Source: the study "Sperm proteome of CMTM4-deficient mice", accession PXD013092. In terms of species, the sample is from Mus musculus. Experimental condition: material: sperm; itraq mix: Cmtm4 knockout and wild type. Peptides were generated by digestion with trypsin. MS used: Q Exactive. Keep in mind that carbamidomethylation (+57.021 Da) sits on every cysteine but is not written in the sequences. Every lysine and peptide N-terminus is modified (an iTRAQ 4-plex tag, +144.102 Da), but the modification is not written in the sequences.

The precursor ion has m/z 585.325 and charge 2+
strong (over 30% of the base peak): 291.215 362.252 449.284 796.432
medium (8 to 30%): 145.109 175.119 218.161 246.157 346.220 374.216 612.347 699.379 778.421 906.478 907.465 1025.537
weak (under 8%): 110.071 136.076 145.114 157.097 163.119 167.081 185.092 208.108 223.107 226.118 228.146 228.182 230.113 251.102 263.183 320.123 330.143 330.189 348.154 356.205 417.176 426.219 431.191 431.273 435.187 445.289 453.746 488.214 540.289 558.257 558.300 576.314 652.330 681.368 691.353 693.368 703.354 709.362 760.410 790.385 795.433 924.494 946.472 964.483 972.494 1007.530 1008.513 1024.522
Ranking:
#1 TQPSYSAK, 99%
Elemental formula: C46[13C]6H84N12[15N]2O16; Bonds covered: 7 of 7; Protein match: Leucine rich repeat containing 37A (Lrrc37a, B1AWG4); Neutral mass: 1168.635 Da
Marked peaks:
y6 796.43
y1 291.22
y3 449.28
y2 362.25
b1 246.16
a1 218.16
y5 699.38
cleaved tag 145.11
b2 374.22
y4 612.35
y7-NH3 907.47
y6-H2O 778.42
a2 346.22
y7-H2O 906.48
precursor-H2O^2 576.31
b2-H2O 356.21
Imm-Y 136.08
y7-H2O^2 453.75
b4 558.30
internal SY-CO 223.11
internal PS 185.09
internal PSY 348.15
internal PSY-H2O 330.14
y5-H2O 681.37
y3-H2O 431.27
y7 924.49
internal SY 251.10
b6-H2O 790.39
internal PSYS 435.19
internal PS-CO 157.10
b4-H2O 540.29
b5-H2O 703.35
internal PS-H2O 167.08
internal QP 226.12